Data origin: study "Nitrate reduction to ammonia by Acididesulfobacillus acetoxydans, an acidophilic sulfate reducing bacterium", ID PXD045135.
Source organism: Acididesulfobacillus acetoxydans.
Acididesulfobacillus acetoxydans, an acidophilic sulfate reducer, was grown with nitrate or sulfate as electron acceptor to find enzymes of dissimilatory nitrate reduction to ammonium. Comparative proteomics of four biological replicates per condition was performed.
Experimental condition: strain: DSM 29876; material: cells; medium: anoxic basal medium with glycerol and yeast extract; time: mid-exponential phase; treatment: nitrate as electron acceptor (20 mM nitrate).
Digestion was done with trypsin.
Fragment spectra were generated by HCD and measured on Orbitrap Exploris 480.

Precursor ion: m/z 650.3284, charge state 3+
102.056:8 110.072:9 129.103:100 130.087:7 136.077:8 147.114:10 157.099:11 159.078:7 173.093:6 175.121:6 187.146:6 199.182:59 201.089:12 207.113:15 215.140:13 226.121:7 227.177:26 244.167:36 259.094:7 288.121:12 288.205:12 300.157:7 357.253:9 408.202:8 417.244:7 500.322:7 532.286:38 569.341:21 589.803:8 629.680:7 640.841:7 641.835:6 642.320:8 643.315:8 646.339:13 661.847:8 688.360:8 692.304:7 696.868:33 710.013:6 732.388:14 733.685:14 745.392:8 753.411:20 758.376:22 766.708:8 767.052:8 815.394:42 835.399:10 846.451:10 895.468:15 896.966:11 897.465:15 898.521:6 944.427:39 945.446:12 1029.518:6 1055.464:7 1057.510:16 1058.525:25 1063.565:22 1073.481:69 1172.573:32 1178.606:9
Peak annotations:
110.072: imm. H
136.077: imm. Y
102.056: imm. E
692.304: y6
175.121: y1
Sequence: RLEKHPYAYVGEMAER - 0.60
Looks chimeric with: LIEEGPEDELR [z=2] - b2 227.177, y2 288.205, y3 417.244, y7 815.394, y8 944.427, y9 1073.481